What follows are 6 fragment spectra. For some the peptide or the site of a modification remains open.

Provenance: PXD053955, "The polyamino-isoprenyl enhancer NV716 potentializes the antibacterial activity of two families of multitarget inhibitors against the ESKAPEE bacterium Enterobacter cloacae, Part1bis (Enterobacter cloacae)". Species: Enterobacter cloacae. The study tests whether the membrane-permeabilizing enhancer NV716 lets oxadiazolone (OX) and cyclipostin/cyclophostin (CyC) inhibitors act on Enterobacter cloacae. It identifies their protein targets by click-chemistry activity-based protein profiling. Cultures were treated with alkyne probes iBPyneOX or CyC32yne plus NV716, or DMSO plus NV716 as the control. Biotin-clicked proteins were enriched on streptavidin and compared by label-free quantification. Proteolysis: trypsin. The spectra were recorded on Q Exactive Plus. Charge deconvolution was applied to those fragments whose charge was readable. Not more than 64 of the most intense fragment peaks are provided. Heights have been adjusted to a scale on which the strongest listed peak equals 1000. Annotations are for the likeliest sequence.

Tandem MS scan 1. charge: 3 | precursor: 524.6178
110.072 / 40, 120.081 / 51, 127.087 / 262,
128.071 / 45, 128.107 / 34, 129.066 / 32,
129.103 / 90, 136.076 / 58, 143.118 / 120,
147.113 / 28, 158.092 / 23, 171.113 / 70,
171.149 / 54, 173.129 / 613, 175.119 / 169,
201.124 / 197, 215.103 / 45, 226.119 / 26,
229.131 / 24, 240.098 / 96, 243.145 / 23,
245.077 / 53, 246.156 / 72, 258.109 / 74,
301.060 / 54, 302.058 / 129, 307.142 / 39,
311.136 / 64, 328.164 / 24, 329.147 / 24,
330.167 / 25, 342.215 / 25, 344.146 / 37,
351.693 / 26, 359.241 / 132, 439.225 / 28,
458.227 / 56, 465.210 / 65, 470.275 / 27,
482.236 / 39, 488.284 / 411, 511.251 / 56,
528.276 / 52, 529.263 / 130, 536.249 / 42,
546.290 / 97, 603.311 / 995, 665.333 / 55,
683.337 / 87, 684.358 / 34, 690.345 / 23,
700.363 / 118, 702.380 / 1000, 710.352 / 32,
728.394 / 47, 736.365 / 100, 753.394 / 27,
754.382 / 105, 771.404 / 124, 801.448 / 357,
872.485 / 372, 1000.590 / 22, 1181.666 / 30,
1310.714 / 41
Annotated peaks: y1 at 175.119, y2 at 246.156, y3 at 359.241, y4 at 488.284, y5 at 603.311, y6 at 702.380, y6++ at 351.693, y7 at 801.448, y8 at 872.485, b2 at 201.124, b6 at 700.363, b7 at 771.404, y1-NH3 at 158.092, y2-NH3 at 229.131, y3-NH3 at 342.215, y4-H2O at 470.275, y11-H2O at 1181.666, b6-NH3 at 683.337, b7-H2O at 753.394, a2 at 173.129, int. AV-CO at 143.118, int. AV at 171.113, int. VD at 215.103, int. DE at 245.077, int. VDE at 344.146
Peptide: TVD[Carbamidomethyl]QAKAVVDELAR (0.50); or [Carbamidomethyl]-TVDQAKAVVDELAR (0.15); or TVDQAK[Carbamidomethyl]AVVDELAR (0.10)
Localization is not certain.
Precursor neutral mass: 1570.832 Da

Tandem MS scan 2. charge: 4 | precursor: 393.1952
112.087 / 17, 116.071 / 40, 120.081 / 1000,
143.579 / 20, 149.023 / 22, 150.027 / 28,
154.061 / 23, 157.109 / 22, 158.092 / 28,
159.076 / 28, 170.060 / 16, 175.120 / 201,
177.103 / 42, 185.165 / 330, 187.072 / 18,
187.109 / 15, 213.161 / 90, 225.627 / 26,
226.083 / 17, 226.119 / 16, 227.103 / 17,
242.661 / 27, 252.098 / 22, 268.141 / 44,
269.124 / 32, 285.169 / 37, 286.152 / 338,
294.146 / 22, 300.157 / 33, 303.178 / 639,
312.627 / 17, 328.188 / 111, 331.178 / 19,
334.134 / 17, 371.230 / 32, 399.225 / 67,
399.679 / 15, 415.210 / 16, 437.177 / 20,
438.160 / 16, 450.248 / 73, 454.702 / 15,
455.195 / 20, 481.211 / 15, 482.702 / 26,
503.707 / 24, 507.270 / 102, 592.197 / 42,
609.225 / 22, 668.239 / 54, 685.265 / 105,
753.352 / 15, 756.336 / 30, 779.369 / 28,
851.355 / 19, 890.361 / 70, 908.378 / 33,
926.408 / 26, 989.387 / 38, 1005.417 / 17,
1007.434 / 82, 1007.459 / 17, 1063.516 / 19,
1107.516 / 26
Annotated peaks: y1 at 175.120, y2 at 303.178, y3 at 450.248, y3++ at 225.627, y4 at 507.270, b2 at 213.161, b3 at 328.188, b4 at 399.225, y1-H2O at 157.109, y1-NH3 at 158.092, y2-H2O at 285.169, y2-NH3 at 286.152, y2-NH3++ at 143.579, y6-H2O at 685.265, y7-H2O++ at 399.679, y8-H2O at 926.408, a2 at 185.165, a4 at 371.230, int. DA-CO at 159.076, int. DA at 187.072, int. DAI at 300.157, int. QLGD[Cation:Al] at 438.160, imm. R-NH3 at 112.087, imm. F at 120.081
Peptide: LVDAINQLGDGFQR plus an aluminium ion in place of three protons (+23.958 Da), site not determined (0.90)
Precursor neutral mass: 1568.752 Da

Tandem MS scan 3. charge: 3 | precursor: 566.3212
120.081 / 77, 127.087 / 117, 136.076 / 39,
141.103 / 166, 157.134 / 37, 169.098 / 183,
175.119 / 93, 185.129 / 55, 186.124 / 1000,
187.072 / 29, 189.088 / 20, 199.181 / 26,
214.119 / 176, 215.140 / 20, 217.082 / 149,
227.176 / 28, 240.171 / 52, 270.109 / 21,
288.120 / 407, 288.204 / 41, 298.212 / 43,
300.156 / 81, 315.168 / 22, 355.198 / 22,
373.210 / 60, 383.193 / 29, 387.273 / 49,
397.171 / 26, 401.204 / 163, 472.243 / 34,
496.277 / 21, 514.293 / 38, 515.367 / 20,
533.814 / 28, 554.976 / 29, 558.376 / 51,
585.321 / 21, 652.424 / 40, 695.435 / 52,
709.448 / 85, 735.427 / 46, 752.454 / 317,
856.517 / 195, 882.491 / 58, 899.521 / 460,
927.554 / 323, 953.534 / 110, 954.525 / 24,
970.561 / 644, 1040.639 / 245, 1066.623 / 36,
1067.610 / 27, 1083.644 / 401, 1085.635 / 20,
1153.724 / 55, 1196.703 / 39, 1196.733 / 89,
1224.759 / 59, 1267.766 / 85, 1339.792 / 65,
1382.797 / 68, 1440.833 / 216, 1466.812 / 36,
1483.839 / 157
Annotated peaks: y1 at 175.119, y2 at 288.204, y3 at 387.273, y4 at 558.376, y5 at 695.435, y6 at 752.454, y7 at 899.521, y8 at 970.561, y9 at 1083.644, y10 at 1196.733, y11 at 1267.766, y12 at 1382.797, y13 at 1483.839, b2 at 214.119, b3 at 315.168, y6-NH3 at 735.427, y7-NH3 at 882.491, y8-NH3 at 953.534, y9-NH3 at 1066.623, y9-NH3++ at 533.814, y13-NH3 at 1466.812, a2 at 186.124, int. AL-CO at 157.134, int. AL at 185.129, int. DA at 187.072, int. TD-CO at 189.088, int. LL-CO at 199.181, int. TD at 217.082, int. LL at 227.176, int. TDA-H2O at 270.109, int. TDA at 288.120, int. ALL at 298.212, int. DAL at 300.156, int. TDAL at 401.204, imm. F at 120.081
Peptide: NVTDALLAFGHK[Carbamyl]VLR (0.90)
Elemental formula: C76H125N23O21 | Calculated mass: 1695.9420 Da | Error: -0.2 ppm | Precursor neutral mass: 1695.942 Da

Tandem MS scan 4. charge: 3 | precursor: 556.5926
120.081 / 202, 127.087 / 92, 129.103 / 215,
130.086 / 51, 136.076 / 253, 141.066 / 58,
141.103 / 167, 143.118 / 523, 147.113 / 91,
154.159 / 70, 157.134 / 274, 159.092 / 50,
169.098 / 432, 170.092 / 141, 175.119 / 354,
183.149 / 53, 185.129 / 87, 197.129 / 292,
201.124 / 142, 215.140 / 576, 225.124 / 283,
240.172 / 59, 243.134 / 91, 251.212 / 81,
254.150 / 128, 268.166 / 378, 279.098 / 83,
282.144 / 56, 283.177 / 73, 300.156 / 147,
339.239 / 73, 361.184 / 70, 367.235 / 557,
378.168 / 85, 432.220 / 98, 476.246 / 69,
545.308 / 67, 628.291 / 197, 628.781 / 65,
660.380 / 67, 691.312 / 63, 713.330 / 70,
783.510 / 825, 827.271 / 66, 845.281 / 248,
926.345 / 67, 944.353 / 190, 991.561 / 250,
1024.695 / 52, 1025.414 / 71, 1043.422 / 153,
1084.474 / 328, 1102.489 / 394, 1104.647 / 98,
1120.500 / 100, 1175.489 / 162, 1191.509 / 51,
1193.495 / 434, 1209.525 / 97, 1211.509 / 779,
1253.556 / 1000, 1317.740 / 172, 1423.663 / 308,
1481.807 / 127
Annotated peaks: y1 at 175.119, y4 at 476.246, y14++ at 713.330, b2 at 243.134, b3 at 300.156, b2-H2O at 225.124, b3-H2O at 282.144, a2 at 215.140
Peptide: ELGIPAVVGC[Carbamidomethyl]GDATER with an aluminium ion in place of three protons (+23.958 Da); the site is not settled (0.25)
Precursor neutral mass: 1666.756 Da

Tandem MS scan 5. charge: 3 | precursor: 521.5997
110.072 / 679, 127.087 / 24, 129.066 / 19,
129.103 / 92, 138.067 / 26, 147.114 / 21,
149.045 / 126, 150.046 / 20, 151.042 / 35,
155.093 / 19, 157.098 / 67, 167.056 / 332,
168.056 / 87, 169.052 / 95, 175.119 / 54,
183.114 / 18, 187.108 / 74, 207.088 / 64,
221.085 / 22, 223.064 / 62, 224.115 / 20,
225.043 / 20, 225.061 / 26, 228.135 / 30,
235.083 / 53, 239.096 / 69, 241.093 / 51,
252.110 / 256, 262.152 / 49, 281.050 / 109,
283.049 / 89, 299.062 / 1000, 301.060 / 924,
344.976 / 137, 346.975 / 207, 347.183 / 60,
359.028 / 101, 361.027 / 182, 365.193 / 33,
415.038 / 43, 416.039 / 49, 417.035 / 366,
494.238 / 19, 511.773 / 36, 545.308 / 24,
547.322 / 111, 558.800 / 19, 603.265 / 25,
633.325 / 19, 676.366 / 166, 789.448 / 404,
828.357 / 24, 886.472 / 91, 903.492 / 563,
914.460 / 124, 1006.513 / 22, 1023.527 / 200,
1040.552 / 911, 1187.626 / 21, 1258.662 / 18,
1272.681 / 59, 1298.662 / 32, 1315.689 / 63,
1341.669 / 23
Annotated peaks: -
Peptide: unknown
Precursor neutral mass: 1561.777 Da

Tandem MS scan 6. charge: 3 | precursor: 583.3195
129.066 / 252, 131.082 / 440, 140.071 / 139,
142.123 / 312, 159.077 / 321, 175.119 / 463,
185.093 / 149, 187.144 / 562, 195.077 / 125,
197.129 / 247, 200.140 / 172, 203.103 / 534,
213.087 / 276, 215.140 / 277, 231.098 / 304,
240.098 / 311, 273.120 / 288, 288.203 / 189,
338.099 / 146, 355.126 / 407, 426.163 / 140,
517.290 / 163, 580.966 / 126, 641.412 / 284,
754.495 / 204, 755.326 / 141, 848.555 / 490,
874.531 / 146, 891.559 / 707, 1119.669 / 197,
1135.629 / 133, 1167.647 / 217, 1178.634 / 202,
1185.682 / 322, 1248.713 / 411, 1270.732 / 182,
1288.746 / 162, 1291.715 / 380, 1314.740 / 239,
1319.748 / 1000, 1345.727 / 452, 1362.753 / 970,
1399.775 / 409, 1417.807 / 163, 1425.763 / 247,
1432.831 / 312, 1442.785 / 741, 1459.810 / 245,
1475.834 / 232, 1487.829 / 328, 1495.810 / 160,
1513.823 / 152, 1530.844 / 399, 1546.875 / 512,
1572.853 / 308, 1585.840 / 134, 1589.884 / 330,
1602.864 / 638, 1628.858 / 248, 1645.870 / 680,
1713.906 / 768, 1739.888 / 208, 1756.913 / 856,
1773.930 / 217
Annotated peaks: y1 at 175.119, y4 at 517.290, y9 at 1178.634, y10 at 1291.715, y11 at 1362.753, y12 at 1475.834, y13 at 1589.884, b2 at 159.077, b3 at 273.120, y11-NH3 at 1345.727, y13-NH3 at 1572.853, a2 at 131.082
Peptide: SANIALVLYK[Carbamyl]DGERR (0.65)
Precursor neutral mass: 1746.937 Da